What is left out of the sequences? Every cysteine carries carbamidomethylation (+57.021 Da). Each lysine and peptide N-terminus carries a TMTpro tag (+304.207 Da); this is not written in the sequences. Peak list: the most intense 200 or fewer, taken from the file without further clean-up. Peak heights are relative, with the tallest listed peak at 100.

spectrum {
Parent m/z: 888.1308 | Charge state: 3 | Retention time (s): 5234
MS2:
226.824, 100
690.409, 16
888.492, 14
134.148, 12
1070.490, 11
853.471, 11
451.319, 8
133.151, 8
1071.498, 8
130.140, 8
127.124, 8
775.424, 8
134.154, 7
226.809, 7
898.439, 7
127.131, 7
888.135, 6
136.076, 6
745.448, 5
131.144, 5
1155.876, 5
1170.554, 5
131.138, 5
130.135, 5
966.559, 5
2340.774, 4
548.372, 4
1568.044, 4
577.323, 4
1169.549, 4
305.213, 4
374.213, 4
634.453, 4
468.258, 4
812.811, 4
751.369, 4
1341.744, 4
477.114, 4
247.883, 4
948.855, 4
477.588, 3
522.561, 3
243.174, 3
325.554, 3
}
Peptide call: NTGIYLTGLQQVGDFTFEGAAR
Confidence in the match: 90%
Modifications: only the fixed ones; Calculated monoisotopic mass: 2661.3723 Da; Residues whose order the peaks leave open: N1-G3, T7-Q11, G13-D14, T16-E18, G19-R22
What each peak is: 127.124 = reporter ion, 127.131 = reporter ion, 130.135 = reporter ion, 130.140 = reporter ion, 131.138 = reporter ion, 131.144 = reporter ion, 133.151 = reporter ion, 134.148 = reporter ion, 134.154 = reporter ion, 136.076 = imm Y, 305.213 = tag ion, 374.213 = y4, 577.323 = b3, 690.409 = b4, 751.369 = y7, 853.471 = b5, 898.439 = y8, 966.559 = b6, 1070.490 = y10, 1071.498 = y10 isotope, 1169.549 = y11, 1170.554 = y11 isotope

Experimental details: Enzymatic digestion was performed using trypsin. Data acquired on Orbitrap Fusion Lumos.